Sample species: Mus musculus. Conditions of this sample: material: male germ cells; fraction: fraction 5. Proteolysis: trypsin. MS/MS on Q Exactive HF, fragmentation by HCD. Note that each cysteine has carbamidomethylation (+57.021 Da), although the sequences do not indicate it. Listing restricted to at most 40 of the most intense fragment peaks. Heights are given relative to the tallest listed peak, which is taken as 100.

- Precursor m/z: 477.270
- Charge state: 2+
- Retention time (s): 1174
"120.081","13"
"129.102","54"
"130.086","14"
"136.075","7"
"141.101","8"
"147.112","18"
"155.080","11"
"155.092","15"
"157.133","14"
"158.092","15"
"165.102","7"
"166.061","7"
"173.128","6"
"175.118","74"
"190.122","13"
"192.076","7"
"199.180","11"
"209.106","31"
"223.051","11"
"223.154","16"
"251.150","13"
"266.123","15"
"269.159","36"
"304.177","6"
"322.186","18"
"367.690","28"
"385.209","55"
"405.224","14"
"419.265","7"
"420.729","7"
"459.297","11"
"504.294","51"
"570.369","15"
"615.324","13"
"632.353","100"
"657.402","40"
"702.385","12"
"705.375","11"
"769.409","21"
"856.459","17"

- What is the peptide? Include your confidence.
  LAHQVMVR (confidence 0.99)

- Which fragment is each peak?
  175.118 = y1 +R, 405.224 = y3 +MV, 504.294 = y4 +V, 632.353 = y5 +Q, 769.409 = y6 +H, 385.209 = y6 2+, 420.729 = y7 2+ +A, 322.186 = b3 +LAH, 158.092 = y1-NH3, 615.324 = y5-NH3, 304.177 = b3-H2O, 157.133 = a2, 266.123 = int. HQ

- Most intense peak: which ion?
  The peak at m/z 632.353 is the ion y5, which here means the last 5 residues (QVMVR), charge 1+.

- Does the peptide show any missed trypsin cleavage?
  Missed sites: 0.